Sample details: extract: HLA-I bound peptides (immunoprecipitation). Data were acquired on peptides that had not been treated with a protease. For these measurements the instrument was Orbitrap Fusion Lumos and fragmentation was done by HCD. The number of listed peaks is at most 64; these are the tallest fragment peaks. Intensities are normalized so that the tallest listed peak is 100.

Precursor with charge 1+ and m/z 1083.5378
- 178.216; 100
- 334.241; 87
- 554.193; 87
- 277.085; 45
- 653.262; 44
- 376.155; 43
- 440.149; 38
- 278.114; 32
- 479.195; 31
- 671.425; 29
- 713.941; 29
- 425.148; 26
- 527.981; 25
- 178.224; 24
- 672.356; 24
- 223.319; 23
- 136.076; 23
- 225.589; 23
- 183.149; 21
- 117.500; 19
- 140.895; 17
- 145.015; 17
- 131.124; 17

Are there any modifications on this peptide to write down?
Yes. The peptide carries the following: oxidation on M3.

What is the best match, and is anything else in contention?
NYM[Oxidation]EVVSLL, 95%

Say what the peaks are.
mz,ion
554.193,b4
653.262,b5
376.155,int(M[Oxidation]EV)
440.149,int(YM[Oxidation]E)
278.114,b2
425.148,b3
136.076,imm. Y

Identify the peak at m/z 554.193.
m/z 554.193 represents b4, namely the first 4 residues (NYME), charge 1+.